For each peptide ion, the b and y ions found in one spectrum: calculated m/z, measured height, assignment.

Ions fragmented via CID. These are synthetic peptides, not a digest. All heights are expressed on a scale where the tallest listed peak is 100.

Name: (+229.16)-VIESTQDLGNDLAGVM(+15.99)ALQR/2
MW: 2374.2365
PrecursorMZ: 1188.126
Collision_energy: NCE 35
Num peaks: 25
442.323 6 b2
487.299 6 y4
571.365 18 b3
634.334 6 y5
658.397 6 b4
759.445 6 b5
790.424 12 y7
861.461 6 y8
887.504 12 b6
974.545 41 y9
1002.531 100 b7
1089.572 6 y10
1115.615 29 b8
1172.636 6 b9
1260.636 24 y12
1286.679 12 b10
1373.721 65 y13
1401.706 65 b11
1488.748 12 y14
1514.790 18 b12
1585.827 24 b13
1717.854 6 y16
1741.917 24 b15
1804.886 18 y17
1933.928 6 y18

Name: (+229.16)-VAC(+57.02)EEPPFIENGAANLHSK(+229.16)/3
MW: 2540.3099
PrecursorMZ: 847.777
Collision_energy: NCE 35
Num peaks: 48
300.687 4 y3²⁺
329.239 5 b1
357.229 2 y4²⁺
376.276 20 y1
400.276 5 b2
414.250 7 y5²⁺
449.769 8 y6²⁺
463.308 40 y2
485.288 3 y7²⁺
513.798 8 y8²⁺
560.306 8 b3
570.820 16 y9²⁺
600.367 46 y3
635.341 7 y10²⁺
689.349 15 b4
691.883 8 y11²⁺
713.451 15 y4
765.417 7 y12²⁺
813.944 14 y13²⁺
818.392 100 b5
827.494 31 y5
862.470 36 y14²⁺
898.531 23 y6
915.444 8 b6
926.991 3 y15²⁺
969.568 8 y7
991.513 6 y16²⁺
1012.497 3 b7
1026.589 18 y8
1040.012 23 b17²⁺
1071.528 6 y17²⁺
1083.528 19 b18²⁺
1107.047 11 y18²⁺
1140.632 9 y9
1159.566 22 b8
1269.675 9 y10
1272.650 19 b9
1382.759 2 y11
1401.692 12 b10
1515.735 5 b11
1529.827 1 y12
1572.757 1 b12
1626.880 2 y13
1643.794 6 b13
1714.831 3 b14
1723.933 1 y14
1828.874 2 b15
1941.958 2 b16

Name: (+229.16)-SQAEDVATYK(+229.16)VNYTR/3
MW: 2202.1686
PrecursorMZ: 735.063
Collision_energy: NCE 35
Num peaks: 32
276.167 1 y2
317.202 6 b1
439.230 5 y3
445.261 10 b2
505.303 3 y6²⁺
516.298 10 b3
553.273 8 y4
586.835 6 y7²⁺
637.359 9 y8²⁺
645.341 15 b4
652.341 11 y5
672.877 16 y9²⁺
722.411 99 y10²⁺
760.367 100 b5
776.425 36 b10²⁺
779.925 19 y11²⁺
825.959 20 b11²⁺
844.446 7 y12²⁺
859.436 14 b6
879.965 16 y13²⁺
882.980 28 b12²⁺
930.473 11 b7
943.994 10 y14²⁺
964.512 14 b13²⁺
1009.599 7 y6
1015.036 31 b14²⁺
1031.521 4 b8
1172.662 5 y7
1194.584 2 b9
1273.710 4 y8
1344.747 4 y9
1443.816 1 y10

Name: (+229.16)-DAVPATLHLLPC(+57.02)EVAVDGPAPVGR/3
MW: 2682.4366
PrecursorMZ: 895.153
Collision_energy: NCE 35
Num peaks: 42
345.197 4 b1
416.234 7 b2
428.262 5 y4
515.303 30 b3
517.795 77 b8²⁺
574.337 83 b9²⁺
596.352 4 y6
612.355 1 b4
630.879 49 b10²⁺
653.373 71 y7
679.406 1 b11²⁺
683.393 5 b5
712.354 9 y14²⁺
759.421 3 b12²⁺
768.400 17 y8
784.440 20 b6
823.942 12 b13²⁺
825.438 1 y16²⁺
867.468 9 y9
873.477 14 b14²⁺
897.524 32 b7
908.995 14 b15²⁺
938.505 13 y10
958.529 17 b16²⁺
1016.043 66 b17²⁺
1034.583 7 b8
1037.574 7 y11
1044.553 5 b18²⁺
1085.078 3 y21²⁺
1128.598 8 b20²⁺
1134.612 1 y22²⁺
1147.667 8 b9
1166.616 3 y12
1170.131 1 y23²⁺
1226.659 6 b22²⁺
1255.170 2 b23²⁺
1260.751 19 b10
1326.647 3 y13
1423.700 100 y14
1517.835 1 b12
1536.784 16 y15
1649.868 5 y16

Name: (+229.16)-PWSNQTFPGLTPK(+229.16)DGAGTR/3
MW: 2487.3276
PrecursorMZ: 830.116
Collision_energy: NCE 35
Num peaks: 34
461.247 58 y5
513.302 8 b2
515.796 8 y8²⁺
566.320 4 y9²⁺
576.274 3 y6
600.334 7 b3
622.862 3 y10²⁺
651.372 3 y11²⁺
699.899 38 y12²⁺
714.377 9 b4
773.433 10 y13²⁺
842.436 9 b5
887.986 2 y15²⁺
933.531 2 y7
943.484 17 b6
945.008 11 y16²⁺
957.038 2 b13²⁺
988.524 8 y17²⁺
1014.551 100 b14²⁺
1030.584 19 y8
1043.062 2 b15²⁺
1078.581 2 b16²⁺
1081.563 4 y18²⁺
1090.552 23 b7
1107.091 1 b17²⁺
1131.632 14 y9
1157.615 12 b18²⁺
1187.605 2 b8
1244.626 4 b9
1301.737 3 y11
1357.710 3 b10
1398.790 14 y12
1458.758 4 b11
1545.859 1 y13

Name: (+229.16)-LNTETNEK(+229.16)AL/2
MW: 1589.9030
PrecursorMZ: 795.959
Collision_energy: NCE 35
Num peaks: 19
343.254 16 b1
457.297 7 b2
517.290 1 y7²⁺
558.345 7 b3
560.397 28 y3
567.814 5 y8²⁺
624.835 3 y9²⁺
687.387 23 b4
689.440 10 y4
694.893 85 b8²⁺
730.411 100 b9²⁺
788.435 3 b5
803.482 6 y5
902.478 12 b6
904.530 26 y6
1031.521 29 b7
1033.573 10 y7
1134.620 8 y8
1248.663 53 y9

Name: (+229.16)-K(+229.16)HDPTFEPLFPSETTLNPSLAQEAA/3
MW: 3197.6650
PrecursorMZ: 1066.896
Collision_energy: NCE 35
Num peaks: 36
420.261 6 b3²⁺
489.230 1 y5
592.845 3 b6²⁺
657.366 17 b7²⁺
689.346 1 y7
705.893 3 b8²⁺
724.487 2 b2
762.435 20 b9²⁺
786.399 15 y8
835.969 35 b10²⁺
839.514 10 b3
884.495 1 b11²⁺
900.442 5 y9
928.011 9 b12²⁺
936.567 1 b4
992.533 6 b13²⁺
1013.526 25 y10
1037.614 14 b5
1043.057 3 b14²⁺
1093.580 3 b15²⁺
1114.574 1 y11
1150.122 27 b16²⁺
1184.683 2 b6
1207.144 100 b17²⁺
1215.622 1 y12
1255.670 1 b18²⁺
1299.186 5 b19²⁺
1313.725 5 b7
1355.728 21 b20²⁺
1391.247 23 b21²⁺
1455.276 2 b22²⁺
1523.862 1 b9
1528.749 10 y15
1670.931 4 b10
1675.817 1 y16
1885.954 1 y18

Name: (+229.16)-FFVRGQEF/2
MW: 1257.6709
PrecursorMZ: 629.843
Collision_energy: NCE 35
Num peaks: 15
377.239 10 b1
390.242 19 b4²⁺
418.753 5 b5²⁺
423.187 1 y3
482.782 12 b6²⁺
524.307 15 b2
547.303 100 b7²⁺
623.375 15 b3
636.310 3 y5
735.378 10 y6
779.477 4 b4
836.498 2 b5
882.447 22 y7
964.557 2 b6
1093.599 2 b7

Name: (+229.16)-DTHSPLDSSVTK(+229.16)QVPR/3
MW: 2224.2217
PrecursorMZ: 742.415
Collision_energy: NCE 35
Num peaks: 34
272.172 5 y2
345.197 12 b1
384.198 2 b5²⁺
440.740 2 b6²⁺
446.245 5 b2
479.306 2 y6²⁺
498.253 5 b7²⁺
499.299 2 y4
528.840 5 y7²⁺
541.769 2 b8²⁺
572.356 5 y8²⁺
583.304 10 b3
585.285 5 b9²⁺
615.872 100 y9²⁺
634.820 5 b10²⁺
670.336 17 b4
673.385 7 y10²⁺
685.344 5 b11²⁺
767.389 2 b5
778.454 24 y12²⁺
821.970 20 y13²⁺
856.557 5 y5
863.972 5 b12²⁺
880.473 5 b6
890.499 7 y14²⁺
928.002 7 b13²⁺
941.023 17 y15²⁺
957.604 7 y6
977.536 15 b14²⁺
995.500 37 b7
1026.062 17 b15²⁺
1056.673 2 y7
1230.737 5 y9
1555.901 2 y12

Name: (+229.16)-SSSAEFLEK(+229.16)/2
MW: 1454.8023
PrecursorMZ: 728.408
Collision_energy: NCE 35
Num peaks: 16
317.202 19 b1
376.276 93 y1
404.234 17 b2
491.266 27 b3
505.318 58 y2
562.303 32 b4
618.402 49 y3
691.346 100 b5
765.471 90 y4
838.414 68 b6
894.513 38 y5
951.498 55 b7
965.551 32 y6
1052.583 36 y7
1080.541 85 b8
1139.615 38 y8

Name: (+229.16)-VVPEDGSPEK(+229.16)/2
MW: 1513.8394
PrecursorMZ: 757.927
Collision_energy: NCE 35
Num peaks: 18
329.239 39 b1
376.276 13 y1
428.307 61 b2
505.318 1 y2
544.277 4 y8²⁺
593.811 4 y9²⁺
602.371 26 y3
654.402 7 b4
689.403 3 y4
746.425 58 y5
769.429 48 b5
826.451 3 b6
861.452 10 y6
913.483 8 b7
990.494 3 y7
1087.547 100 y8
1139.578 8 b9
1186.615 19 y9

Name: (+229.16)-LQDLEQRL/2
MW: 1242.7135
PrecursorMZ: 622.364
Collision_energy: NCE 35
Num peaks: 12
343.254 8 b1
416.262 56 y3
471.313 7 b2
545.304 12 y4
556.817 25 b7²⁺
586.340 100 b3
658.388 79 y5
699.424 16 b4
773.415 5 y6
828.466 76 b5
901.474 12 y7
956.525 9 b6

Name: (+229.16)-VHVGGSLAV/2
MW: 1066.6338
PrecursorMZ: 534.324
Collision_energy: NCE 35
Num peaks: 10
340.208 3 b5²⁺
383.724 16 b6²⁺
440.266 39 b7²⁺
466.298 8 b2
475.785 100 b8²⁺
565.366 4 b3
622.387 1 b4
679.409 1 b5
766.441 2 b6
879.525 2 b7

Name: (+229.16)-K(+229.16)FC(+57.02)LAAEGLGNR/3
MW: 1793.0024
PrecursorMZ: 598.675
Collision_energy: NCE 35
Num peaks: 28
175.119 4 y1
230.137 7 y4²⁺
294.218 16 b1²⁺
346.183 5 y3
358.688 1 y7²⁺
367.752 11 b2²⁺
447.767 58 b3²⁺
459.267 8 y4
504.309 38 b4²⁺
516.289 63 y5
539.828 93 b5²⁺
575.346 42 b6²⁺
587.428 21 b1
639.868 100 b7²⁺
645.331 19 y6
668.378 77 b8²⁺
716.369 34 y7
724.920 22 b9²⁺
734.497 4 b2
753.431 20 b10²⁺
787.406 38 y8
810.453 26 b11²⁺
900.490 13 y9
1007.611 1 b4
1060.520 5 y10
1078.648 1 b5
1149.685 1 b6
1207.589 6 y11